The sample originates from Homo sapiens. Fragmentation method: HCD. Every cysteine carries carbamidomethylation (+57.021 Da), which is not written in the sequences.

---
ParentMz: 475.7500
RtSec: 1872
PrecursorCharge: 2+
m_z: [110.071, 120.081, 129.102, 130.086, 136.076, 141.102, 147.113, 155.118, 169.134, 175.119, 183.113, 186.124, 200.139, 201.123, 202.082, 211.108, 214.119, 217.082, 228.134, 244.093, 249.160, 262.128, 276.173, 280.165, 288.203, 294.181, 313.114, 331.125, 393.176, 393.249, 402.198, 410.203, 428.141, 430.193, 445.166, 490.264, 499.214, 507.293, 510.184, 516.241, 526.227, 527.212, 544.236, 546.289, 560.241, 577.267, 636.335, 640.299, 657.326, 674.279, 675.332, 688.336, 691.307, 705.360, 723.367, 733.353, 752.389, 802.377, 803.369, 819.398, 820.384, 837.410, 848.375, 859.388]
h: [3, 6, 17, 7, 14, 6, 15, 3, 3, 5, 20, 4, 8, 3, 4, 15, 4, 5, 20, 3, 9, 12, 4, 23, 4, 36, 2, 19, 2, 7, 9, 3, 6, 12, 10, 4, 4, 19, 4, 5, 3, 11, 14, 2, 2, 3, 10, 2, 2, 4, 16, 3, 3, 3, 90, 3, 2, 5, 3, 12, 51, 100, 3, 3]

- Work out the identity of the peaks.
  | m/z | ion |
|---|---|
| 147.113 | y(1) |
| 294.181 | y(2) |
| 393.249 | y(3) |
| 507.293 | y(4) |
| 636.335 | y(5) |
| 723.367 | y(6) |
| 837.410 | y(7) |
| 228.134 | b(2) |
| 657.326 | b(6) |
| 129.102 | y(1)-H2O |
| 130.086 | y(1)-NH3 |
| 490.264 | y(4)-NH3 |
| 705.360 | y(6)-H2O |
| 819.398 | y(7)-H2O |
| 820.384 | y(7)-NH3 |
| 410.203 | y(7)-H2O 2+ |
| 211.108 | b(2)-NH3 |
| 640.299 | b(6)-NH3 |
| 200.139 | a(2) |
| 186.124 | int(NV-CO) |
| 202.082 | int(NS) |
| 214.119 | int(NV) |
| 217.082 | int(SE) |
| 244.093 | int(EN) |
| 313.114 | int(NSE-H2O) |
| 331.125 | int(NSE) |
| 430.193 | int(SENV) |
| 445.166 | int(NSEN) |
| 120.081 | imm F |

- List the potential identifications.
  INSENVFK
Probability correct: 0.99

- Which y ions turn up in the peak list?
  y1, y2, y3, y4, y5, y6 and y7.

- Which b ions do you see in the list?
  b2 and b6.

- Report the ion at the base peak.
  mz=837.410; ion=y(7); description=the last 7 residues (NSENVFK), charge 1+

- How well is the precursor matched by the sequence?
  The calculated m/z is 475.7507, so the error is -1.5 ppm.